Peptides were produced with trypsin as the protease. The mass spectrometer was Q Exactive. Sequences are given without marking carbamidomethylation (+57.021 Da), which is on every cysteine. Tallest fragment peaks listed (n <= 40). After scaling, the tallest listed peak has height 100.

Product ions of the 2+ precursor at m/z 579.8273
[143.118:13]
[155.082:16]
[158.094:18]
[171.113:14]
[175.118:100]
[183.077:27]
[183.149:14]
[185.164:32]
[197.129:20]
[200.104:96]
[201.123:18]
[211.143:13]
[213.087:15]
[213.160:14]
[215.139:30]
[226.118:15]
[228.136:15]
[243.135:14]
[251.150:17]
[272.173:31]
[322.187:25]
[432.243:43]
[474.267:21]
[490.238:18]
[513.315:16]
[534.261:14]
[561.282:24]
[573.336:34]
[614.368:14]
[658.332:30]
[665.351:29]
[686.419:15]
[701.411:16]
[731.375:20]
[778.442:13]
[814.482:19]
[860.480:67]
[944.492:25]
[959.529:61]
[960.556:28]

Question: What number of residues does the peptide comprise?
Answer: Residues: 11.

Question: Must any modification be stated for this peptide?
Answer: No.

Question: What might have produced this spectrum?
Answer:
#1 AQVSSIVGLER (0.99)

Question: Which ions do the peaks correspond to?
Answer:
m/z 175.118: y1
m/z 200.104: b2
m/z 860.480: y8
m/z 573.336: y5
m/z 183.077: b2-NH3
m/z 474.267: y4
m/z 158.094: y1-NH3
m/z 686.419: y6

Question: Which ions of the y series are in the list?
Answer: y1, y4, y5, y6 and y8.

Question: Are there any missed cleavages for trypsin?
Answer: Missed cleavages: none.

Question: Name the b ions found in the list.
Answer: b2.